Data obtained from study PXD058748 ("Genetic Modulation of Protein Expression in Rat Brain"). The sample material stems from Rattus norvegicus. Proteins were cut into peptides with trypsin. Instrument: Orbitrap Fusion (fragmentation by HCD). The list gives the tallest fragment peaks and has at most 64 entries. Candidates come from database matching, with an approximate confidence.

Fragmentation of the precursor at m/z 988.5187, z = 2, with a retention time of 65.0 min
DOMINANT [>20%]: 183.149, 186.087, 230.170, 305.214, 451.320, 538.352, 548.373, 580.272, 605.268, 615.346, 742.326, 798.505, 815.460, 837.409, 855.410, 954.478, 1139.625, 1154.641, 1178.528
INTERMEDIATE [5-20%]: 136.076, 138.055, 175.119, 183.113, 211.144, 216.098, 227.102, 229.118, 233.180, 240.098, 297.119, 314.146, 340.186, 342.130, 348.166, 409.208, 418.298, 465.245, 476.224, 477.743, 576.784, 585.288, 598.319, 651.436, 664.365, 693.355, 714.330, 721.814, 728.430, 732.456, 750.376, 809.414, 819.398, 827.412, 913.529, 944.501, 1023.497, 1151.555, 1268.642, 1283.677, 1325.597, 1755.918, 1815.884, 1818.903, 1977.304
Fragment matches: 451.320 is y1 | 538.352 is y2 | 651.436 is y3 | 798.505 is y4 | 913.529 is y5 | 1139.625 is y7 | 1283.677 is y9 | 465.245 is b1 | 580.272 is b2 | 693.355 is b3 | 750.376 is b4 | 837.409 is b5 | 1178.528 is b8 | 1325.597 is b9 | 819.398 is b5-18 | 809.414 is a5 | 342.130 is internal PED | 305.214 is whole tag
Suggested sequence: [+304.2071]-C[+57.0215]DLGSPEDFLSK[+304.2071] (99%)
Elemental formula: C74[13C]14H140N16[15N]4O28S
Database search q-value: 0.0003
From protein: ATP-dependent RNA helicase DHX29 (Dhx29, D3ZHW0)
Position in protein: 1025-1036
Organism: Rattus norvegicus
Measured neutral mass: 1975.023 Da